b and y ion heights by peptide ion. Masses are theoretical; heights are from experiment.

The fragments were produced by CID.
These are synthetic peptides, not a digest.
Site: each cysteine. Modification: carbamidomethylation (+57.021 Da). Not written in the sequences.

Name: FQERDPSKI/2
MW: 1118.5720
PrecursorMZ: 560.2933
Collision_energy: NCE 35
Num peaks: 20
260.197 6 y2
276.134 6 b2
280.158 1 y5^2
281.143 1 b4^2
347.229 2 y3
358.208 1 y6^2
387.182 1 b6^2
405.177 1 b3
422.730 1 y7^2
430.698 1 b7^2
444.282 67 y4
486.759 4 y8^2
494.746 25 b8^2
676.305 100 b5
715.410 3 y6
773.358 2 b6
844.452 5 y7
860.390 19 b7
972.511 1 y8
988.485 1 b8

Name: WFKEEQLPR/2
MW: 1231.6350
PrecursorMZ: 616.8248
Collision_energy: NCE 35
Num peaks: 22
175.119 1 y1
257.161 1 y4^2
272.172 21 y2
296.150 1 b4^2
334.155 14 b2
385.256 11 y3
386.203 3 y6^2
450.251 99 y7^2
462.250 5 b3
481.243 1 b7^2
513.314 24 y4
523.785 30 y8^2
529.769 5 b8^2
591.293 20 b4
642.357 44 y5
720.335 10 b5
771.400 100 y6
848.394 4 b6
899.495 72 y7
961.478 13 b7
1046.563 6 y8
1058.531 3 b8

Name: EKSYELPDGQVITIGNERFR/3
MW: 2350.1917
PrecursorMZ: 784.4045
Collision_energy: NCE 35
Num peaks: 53
258.145 1 b2
304.169 1 y4^2
319.145 1 b5^2
322.187 1 y2
345.177 1 b3
361.191 1 y5^2
389.701 1 y6^2
424.213 1 b7^2
446.243 1 y7^2
478.288 1 y3
496.767 1 y8^2
508.240 1 b4
510.238 1 b9^2
553.309 1 y9^2
574.267 1 b10^2
607.331 1 y4
637.283 2 b5
680.343 1 b12^2
695.383 57 y12^2
721.374 1 y5
730.867 1 b13^2
750.367 8 b6
752.897 27 y13^2
778.395 1 y6
787.409 1 b14^2
801.423 100 y14^2
815.920 1 b15^2
847.420 1 b7
857.965 22 y15^2
872.941 1 b16^2
891.480 1 y7
922.487 20 y16^2
937.463 1 b17^2
962.447 3 b8
992.527 2 y8
1004.018 20 y17^2
1015.513 1 b18^2
1019.468 1 b9
1047.534 58 y18^2
1089.047 2 b19^2
1105.611 1 y9
1111.582 1 y19^2
1147.527 1 b10
1204.680 1 y10
1246.595 1 b11
1332.738 1 y11
1359.679 1 b12
1389.760 1 y12
1460.727 1 b13
1504.787 1 y13
1573.811 1 b14
1630.832 1 b15
1873.918 1 b17

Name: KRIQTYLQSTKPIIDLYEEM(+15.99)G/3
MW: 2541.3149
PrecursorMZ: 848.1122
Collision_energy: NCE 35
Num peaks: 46
285.203 1 b2
314.200 1 b5^2
352.117 4 y3
398.287 1 b3
452.274 1 b7^2
481.160 3 y4
516.303 3 b8^2
526.346 2 b4
559.819 1 b9^2
610.343 4 b10^2
627.394 1 b5
644.223 9 y5
662.329 1 y11^2
674.391 26 b11^2
712.853 1 y12^2
756.369 2 y13^2
757.307 6 y6
779.459 16 b13^2
790.457 4 b6
820.398 7 y14^2
836.001 22 b14^2
872.334 3 y7
876.940 1 y15^2
893.515 23 b15^2
903.541 3 b7
950.057 33 b16^2
985.418 3 y8
1008.995 2 y17^2
1031.588 100 b17^2
1031.600 100 b8
1096.110 89 b18^2
1098.502 1 y9
1118.632 2 b9
1160.631 98 b19^2
1195.555 9 y10
1207.617 2 y20^2
1219.679 2 b10
1323.650 1 y11
1347.774 1 b11
1424.698 1 y12
1444.827 1 b12
1511.730 1 y13
1557.911 1 b13
1639.788 1 y14
1670.995 1 b14
1752.872 1 y15

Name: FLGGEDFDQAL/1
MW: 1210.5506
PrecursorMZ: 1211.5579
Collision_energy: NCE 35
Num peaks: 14
375.203 1 b4
446.225 1 y4
504.245 5 b5
593.293 4 y5
619.272 15 b6
708.320 3 y6
766.341 18 b7
837.362 9 y7
881.368 39 b8
894.384 6 y8
951.405 35 y9
1009.426 47 b9
1064.490 3 y10
1080.463 100 b10

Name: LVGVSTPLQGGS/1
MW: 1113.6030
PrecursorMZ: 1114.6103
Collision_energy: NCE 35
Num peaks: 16
348.151 3 y4
369.250 1 b4
456.282 1 b5
461.235 1 y5
557.329 3 b6
558.288 100 y6
654.382 1 b7
659.336 14 y7
746.368 10 y8
767.466 4 b8
845.436 2 y9
895.525 15 b9
902.458 23 y10
952.546 6 b10
1001.526 1 y11
1009.568 8 b11